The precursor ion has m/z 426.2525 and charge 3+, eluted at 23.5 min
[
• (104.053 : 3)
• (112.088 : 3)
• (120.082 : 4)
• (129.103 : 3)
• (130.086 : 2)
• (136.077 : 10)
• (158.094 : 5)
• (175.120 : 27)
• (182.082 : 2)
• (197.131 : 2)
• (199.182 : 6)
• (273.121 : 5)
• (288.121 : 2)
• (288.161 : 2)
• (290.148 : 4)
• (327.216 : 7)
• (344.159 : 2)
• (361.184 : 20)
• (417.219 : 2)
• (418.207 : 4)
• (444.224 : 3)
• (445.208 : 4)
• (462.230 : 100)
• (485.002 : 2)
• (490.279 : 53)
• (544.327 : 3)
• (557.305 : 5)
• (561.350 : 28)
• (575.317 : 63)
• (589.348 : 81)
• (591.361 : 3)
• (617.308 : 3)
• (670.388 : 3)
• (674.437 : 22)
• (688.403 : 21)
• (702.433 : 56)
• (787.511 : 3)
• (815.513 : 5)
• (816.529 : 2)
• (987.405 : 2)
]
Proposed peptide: RVAYVLITADR
Match probability: 99%
Modifications: none
Molecular formula: C57H97N17O16
Calculated mass: 1275.7299 Da
Precursor mass error: +4.5 ppm
Share of listed intensity explained: 92%
Bonds covered: 8 of 10
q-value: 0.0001
Protein match: ATP synthase gamma chain (atpG, A0A1M6HNZ6)
Observed mass: 1275.736 Da
Order not fixed by the main ion series: R1-A3
Peak annotations: 112.088 [R-NH3 immonium], 136.077 [Y immonium], 158.094 [y1-NH3+], 175.120 [y1+], 273.121 [y2-NH3+], 288.121 [int TAD], 288.161 [y5++], 290.148 [y2+], 327.216 [b3+], 344.159 [y3-NH3+], 361.184 [y3+], 444.224 [y4-H2O+], 445.208 [y4-NH3+], 462.230 [y4+], 490.279 [b4+], 557.305 [y5-H2O+], 561.350 [a5+], 575.317 [y5+], 589.348 [b5+], 670.388 [y6-H2O+], 674.437 [a6+], 688.403 [y6+], 702.433 [b6+], 815.513 [b7+]

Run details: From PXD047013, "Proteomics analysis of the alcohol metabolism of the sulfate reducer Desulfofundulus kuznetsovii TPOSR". Derived from Desulfofundulus sp. TPOSR. Sample details: strain: TPOSR (DSM 110707); genome: GCF_011393055.1; material: cells; treatment: lactate (20 mM) as electron donor; time: mid-exponential phase. Proteolytic enzyme: trypsin. Fragment spectra were generated by HCD and measured on Orbitrap Exploris 480.